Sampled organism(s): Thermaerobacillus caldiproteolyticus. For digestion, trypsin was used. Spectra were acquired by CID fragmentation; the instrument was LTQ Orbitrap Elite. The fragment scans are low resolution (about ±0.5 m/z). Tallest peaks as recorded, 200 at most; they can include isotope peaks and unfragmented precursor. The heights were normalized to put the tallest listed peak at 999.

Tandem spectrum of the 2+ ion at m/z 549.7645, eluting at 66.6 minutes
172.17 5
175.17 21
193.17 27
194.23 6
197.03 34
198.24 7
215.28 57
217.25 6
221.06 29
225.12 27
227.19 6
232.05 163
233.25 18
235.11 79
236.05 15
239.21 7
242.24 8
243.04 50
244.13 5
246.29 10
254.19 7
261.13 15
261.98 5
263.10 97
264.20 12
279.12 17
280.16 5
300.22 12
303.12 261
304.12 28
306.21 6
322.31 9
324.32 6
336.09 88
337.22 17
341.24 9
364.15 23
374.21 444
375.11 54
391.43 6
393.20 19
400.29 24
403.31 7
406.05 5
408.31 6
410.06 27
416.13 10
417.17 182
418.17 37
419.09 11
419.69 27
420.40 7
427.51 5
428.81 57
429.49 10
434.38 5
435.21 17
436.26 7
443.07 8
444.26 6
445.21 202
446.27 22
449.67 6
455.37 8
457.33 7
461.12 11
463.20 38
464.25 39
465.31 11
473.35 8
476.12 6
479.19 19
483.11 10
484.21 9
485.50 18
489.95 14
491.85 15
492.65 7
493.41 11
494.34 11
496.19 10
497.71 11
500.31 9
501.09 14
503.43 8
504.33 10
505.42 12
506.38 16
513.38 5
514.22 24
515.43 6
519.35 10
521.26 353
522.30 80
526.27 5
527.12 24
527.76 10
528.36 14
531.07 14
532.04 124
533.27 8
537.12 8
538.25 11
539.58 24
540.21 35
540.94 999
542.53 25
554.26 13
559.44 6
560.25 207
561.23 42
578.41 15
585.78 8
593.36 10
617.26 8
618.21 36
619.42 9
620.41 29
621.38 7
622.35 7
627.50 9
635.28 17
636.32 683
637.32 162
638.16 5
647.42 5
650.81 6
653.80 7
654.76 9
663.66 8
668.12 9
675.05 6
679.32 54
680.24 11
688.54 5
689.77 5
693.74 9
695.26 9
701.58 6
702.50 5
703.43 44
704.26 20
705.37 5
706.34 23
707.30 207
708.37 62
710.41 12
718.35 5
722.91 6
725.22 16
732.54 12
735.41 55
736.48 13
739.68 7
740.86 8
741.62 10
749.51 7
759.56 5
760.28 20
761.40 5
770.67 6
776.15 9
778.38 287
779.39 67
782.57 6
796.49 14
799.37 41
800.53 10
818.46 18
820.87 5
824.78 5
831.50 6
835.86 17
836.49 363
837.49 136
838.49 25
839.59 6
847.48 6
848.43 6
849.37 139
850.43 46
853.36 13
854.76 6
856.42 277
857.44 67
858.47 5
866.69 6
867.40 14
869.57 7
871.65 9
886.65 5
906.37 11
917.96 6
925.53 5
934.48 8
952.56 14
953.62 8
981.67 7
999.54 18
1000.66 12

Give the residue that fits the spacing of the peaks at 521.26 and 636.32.
A residue mass of 115.03, that of aspartate (D), matches the observed gap of 115.06.

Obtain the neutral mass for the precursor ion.
Applying (m/z − 1.00728) × 2 yields 1097.514 Da.

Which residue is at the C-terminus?
Arginine [R].

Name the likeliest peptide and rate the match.
ELGYDFAAGR
Posterior probability: 99%

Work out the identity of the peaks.
540.94 → prec-H2O++
636.32 → y6+
374.21 → y4+
521.26 → y5+
778.38 → b7-H2O+
856.42 → y8+
303.12 → y3+
560.25 → b5-H2O+
707.30 → b6-H2O+
445.21 → b4-H2O+
232.05 → y2+
637.32 → y6+ 13C
849.37 → b8-H2O+
522.30 → y5+ 13C
779.39 → b7-H2O+ 13C
857.44 → y8+ 13C
708.37 → b6-H2O+ 13C
428.81 → y8++
375.11 → y4+ 13C
243.04 → b2+
850.43 → b8-H2O+ 13C
561.23 → b5-H2O+ 13C
799.37 → y7+
463.20 → b4+
618.21 → y6-H2O+
225.12 → b2-H2O+
400.29 → y7++
446.27 → b4-H2O+ 13C
175.17 → y1+
800.53 → y7+ 13C

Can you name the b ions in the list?
b2 and b4.

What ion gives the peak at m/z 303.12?
The signal at m/z 303.12 corresponds to y3+, namely the last 3 residues (AGR), charge 1+.